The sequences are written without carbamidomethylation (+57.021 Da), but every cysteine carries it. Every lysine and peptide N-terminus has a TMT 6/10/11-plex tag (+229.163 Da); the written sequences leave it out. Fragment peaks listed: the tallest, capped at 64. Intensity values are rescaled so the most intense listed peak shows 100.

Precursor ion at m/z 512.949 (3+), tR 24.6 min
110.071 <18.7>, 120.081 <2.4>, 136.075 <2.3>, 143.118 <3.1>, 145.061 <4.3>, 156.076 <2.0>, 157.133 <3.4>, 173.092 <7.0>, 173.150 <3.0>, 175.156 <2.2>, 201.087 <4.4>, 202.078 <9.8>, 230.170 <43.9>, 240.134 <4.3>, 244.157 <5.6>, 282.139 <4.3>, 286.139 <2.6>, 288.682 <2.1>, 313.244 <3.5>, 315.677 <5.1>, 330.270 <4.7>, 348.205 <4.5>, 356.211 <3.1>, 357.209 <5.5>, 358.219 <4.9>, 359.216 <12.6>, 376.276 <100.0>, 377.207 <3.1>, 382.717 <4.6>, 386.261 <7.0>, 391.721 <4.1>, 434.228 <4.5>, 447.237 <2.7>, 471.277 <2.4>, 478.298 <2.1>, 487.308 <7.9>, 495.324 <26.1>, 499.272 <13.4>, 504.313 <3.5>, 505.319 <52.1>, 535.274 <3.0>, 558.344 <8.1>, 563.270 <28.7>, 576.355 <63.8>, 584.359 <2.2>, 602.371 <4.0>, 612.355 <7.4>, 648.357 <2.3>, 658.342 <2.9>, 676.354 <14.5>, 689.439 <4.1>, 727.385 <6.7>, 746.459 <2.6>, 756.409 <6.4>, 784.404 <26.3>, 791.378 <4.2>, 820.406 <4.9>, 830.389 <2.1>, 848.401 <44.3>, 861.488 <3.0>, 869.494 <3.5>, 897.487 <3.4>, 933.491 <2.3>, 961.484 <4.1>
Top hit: M[Oxidation]GELN[Deamidated]GLAEK (prob. 99%)
Calculated monoisotopic mass: 1535.8271 Da | Residues the ladder does not order: none
Peaks accounted for: 376.276 y1 +K; 505.319 y2 +E; 576.355 y3 +A; 288.682 y3++; 689.439 y4 +L; 746.459 y5 +G; 861.488 y6 +N[Deamidated]; 377.207 b1 +M[Oxidation]; 434.228 b2 +G; 563.270 b3 +E; 676.354 b4 +L; 791.378 b5 +N[Deamidated]; 848.401 b6 +G; 961.484 b7 +L; 487.308 y2-H2O; 244.157 y2-H2O++; 558.344 y3-H2O; 499.272 b3-CH4SO; 612.355 b4-CH4SO; 658.342 b4-H2O; 727.385 b5-CH4SO; 784.404 b6-CH4SO; 830.389 b6-H2O; 897.487 b7-CH4SO; 535.274 a3; 648.357 a4; 820.406 a6; 933.491 a7; 173.092 internal-AE-CO; 201.087 internal-AE; 286.139 internal-LN[Deamidated]G; 230.170 whole tag

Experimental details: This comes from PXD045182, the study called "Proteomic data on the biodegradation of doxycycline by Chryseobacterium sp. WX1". Sample species: Chryseobacterium sp. P567. The sample: strain: WX1; material: cells; time: 24 h; medium: doxycycline degradation medium. Digestion was done with trypsin. Instrument used: Orbitrap Exploris 480. Fragmentation used: HCD.